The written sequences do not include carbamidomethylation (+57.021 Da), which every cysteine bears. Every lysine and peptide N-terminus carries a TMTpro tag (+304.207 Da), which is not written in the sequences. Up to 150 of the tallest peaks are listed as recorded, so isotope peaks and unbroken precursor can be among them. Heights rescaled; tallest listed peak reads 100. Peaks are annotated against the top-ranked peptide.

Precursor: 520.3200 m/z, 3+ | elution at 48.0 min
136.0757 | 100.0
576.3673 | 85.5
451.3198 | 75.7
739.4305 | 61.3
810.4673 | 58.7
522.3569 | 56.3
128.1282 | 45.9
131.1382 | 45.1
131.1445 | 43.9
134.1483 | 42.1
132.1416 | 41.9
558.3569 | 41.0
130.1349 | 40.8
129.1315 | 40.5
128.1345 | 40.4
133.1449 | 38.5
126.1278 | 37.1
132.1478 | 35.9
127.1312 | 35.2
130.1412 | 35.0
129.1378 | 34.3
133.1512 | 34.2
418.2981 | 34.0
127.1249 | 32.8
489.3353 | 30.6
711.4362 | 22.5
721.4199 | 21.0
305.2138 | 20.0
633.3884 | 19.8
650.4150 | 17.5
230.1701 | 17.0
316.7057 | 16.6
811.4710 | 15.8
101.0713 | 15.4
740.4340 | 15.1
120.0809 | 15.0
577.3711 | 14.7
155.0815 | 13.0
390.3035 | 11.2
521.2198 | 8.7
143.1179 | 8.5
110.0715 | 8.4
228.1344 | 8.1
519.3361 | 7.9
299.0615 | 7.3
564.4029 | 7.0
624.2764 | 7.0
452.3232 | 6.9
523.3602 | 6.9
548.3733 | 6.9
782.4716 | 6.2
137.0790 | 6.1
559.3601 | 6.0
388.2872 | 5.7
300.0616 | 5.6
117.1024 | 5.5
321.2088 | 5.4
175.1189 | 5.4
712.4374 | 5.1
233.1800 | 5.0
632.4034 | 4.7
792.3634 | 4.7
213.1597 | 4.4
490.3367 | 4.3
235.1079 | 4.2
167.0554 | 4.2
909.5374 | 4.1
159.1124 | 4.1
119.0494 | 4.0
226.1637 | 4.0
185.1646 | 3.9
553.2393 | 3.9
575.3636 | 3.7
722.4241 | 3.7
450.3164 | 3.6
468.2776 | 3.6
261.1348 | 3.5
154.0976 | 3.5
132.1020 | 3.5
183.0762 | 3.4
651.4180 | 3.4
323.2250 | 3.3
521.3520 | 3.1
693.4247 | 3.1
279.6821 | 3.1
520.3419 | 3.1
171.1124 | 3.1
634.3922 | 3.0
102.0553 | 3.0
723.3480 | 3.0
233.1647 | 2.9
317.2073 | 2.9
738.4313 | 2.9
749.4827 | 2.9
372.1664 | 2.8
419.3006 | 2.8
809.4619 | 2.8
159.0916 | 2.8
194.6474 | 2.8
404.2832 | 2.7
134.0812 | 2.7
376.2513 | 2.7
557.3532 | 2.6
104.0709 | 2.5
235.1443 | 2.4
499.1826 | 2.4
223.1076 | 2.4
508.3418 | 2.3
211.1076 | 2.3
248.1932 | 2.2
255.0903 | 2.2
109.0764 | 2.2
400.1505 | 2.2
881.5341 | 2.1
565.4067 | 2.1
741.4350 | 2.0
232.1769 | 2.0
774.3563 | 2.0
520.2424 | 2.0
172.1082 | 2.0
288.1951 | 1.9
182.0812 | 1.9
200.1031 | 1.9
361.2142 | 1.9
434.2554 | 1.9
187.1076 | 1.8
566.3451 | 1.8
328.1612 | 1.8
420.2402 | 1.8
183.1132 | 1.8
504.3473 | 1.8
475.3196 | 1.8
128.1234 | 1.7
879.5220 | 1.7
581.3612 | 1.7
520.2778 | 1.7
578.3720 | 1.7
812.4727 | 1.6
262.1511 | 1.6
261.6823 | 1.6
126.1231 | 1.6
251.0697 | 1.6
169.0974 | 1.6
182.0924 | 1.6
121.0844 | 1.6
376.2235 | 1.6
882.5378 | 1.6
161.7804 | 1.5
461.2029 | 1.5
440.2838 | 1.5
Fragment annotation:
mz,ion
451.3198,y1 +K
226.1637,y1^2
522.3569,y2 +A
261.6823,y2^2
650.4150,y3 +Q
749.4827,y4 +V
418.2981,b1 +L
489.3353,b2 +A
576.3673,b3 +S
739.4305,b4 +Y
810.4673,b5 +A
909.5374,b6 +V
504.3473,y2-H2O
632.4034,y3-H2O
633.3884,y3-NH3
558.3569,b3-H2O
721.4199,b4-H2O
390.3035,a1
548.3733,a3
711.4362,a4
782.4716,a5
143.1179,internal AV-CO
171.1124,internal AV
172.1082,internal QA-CO
200.1031,internal QA
228.1344,internal VQ
235.1079,internal YA
101.0713,immonium Q
136.0757,immonium Y
305.2138,intact tag
126.1231,reporter
126.1278,reporter
127.1249,reporter
127.1312,reporter
128.1234,reporter
128.1282,reporter
128.1345,reporter
129.1315,reporter
129.1378,reporter
130.1349,reporter
130.1412,reporter
131.1382,reporter
131.1445,reporter
132.1416,reporter
132.1478,reporter
133.1449,reporter
133.1512,reporter
134.1483,reporter
137.0790,immonium Y iso1
419.3006,b1 iso1
452.3232,y1 iso1
490.3367,b2 iso1
523.3602,y2 iso1
559.3601,b3-H2O iso1
577.3711,b3 iso1
578.3720,b3 iso2
634.3922,y3-NH3 iso1
651.4180,y3 iso1
712.4374,a4 iso1
722.4241,b4-H2O iso1
740.4340,b4 iso1
741.4350,b4 iso2
811.4710,b5 iso1
812.4727,b5 iso2
Putative peptide: LASYAVQAK
Reliability: 0.99
Modifications: only the fixed ones
Chemical formula: C59[13C]14H121N13[15N]4O19
Precursor error: +0.4 ppm
Intensity explained: 82%
Backbone bonds with an ion: 8 of 8
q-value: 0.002
Measured neutral mass: 1557.938 Da
Termini: one end was not made by the enzyme
Residues whose order the peaks leave open: none

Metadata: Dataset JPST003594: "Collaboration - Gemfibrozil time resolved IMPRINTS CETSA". Taxon: Homo sapiens. Experimental condition: strain: PC3; fraction: 17. Digestion protease: trypsin. Setup: Q Exactive, HCD.